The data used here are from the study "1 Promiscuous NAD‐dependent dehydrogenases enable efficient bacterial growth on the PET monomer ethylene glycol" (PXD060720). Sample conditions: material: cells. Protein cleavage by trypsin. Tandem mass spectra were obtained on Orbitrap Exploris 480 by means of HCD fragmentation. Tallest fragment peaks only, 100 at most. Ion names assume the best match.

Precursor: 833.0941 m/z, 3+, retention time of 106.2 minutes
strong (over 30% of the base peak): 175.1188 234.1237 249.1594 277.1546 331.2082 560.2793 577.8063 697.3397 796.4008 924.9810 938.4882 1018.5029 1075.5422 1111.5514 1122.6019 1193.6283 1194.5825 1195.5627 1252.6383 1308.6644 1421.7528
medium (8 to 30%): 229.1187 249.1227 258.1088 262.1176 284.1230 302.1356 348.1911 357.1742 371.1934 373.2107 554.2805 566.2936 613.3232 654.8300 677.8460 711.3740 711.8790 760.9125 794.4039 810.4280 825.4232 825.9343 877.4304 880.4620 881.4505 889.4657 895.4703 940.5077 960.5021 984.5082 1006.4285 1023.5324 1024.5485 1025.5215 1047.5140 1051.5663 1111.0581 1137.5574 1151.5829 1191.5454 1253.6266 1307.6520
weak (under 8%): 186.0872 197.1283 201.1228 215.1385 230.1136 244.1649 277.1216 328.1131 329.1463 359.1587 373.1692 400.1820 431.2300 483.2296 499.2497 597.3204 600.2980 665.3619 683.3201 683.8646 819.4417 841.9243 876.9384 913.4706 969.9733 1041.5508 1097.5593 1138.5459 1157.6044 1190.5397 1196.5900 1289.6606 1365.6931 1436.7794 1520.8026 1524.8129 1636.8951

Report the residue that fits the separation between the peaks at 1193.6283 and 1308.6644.
They sit 115.0361 apart, and that matches aspartate (D) (residue mass 115.0269).

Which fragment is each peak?
* 175.12 = y1
* 331.21 = y3
* 560.28 = y6
* 697.34 = y7
* 810.43 = y8
* 938.49 = y9
* 1051.57 = y10
* 1122.60 = y11
* 1193.63 = y12
* 597.32 = y12++
* 1308.66 = y13
* 654.83 = y13++
* 1421.75 = y14
* 711.37 = y14++
* 1520.80 = y15
* 760.91 = y15++
* 825.42 = y16++
* 889.47 = y17++
* 924.98 = y18++
* 960.50 = y19++
* 1075.54 = y21++
* 1111.06 = y22++
* 277.15 = b2
* 348.19 = b3
* 880.46 = y17-H2O++
* 431.23 = b4-H2O
* 249.16 = a2
* 201.12 = internal EV-CO
* 229.12 = internal EV
* 230.11 = internal QE-CO
* 258.11 = internal QE
* 284.12 = internal ATE-H2O
* 302.14 = internal ATE
* 329.15 = internal AQE
* 357.17 = internal QEV
* 371.19 = internal IDAA
* 373.17 = internal ATEA
* 400.18 = internal EAAQ
* 711.88 = y14++ M+1
* 1111.55 = y22++ M+1

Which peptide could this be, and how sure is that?
LYATEAAQEVIDAALQLHGGDGVR, probability 99%

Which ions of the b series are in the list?
b2 and b3.

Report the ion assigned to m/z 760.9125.
Ion: y15++. m/z: 760.9125. Corresponds to the last 15 residues (VIDAALQLHGGDGVR), charge 2+.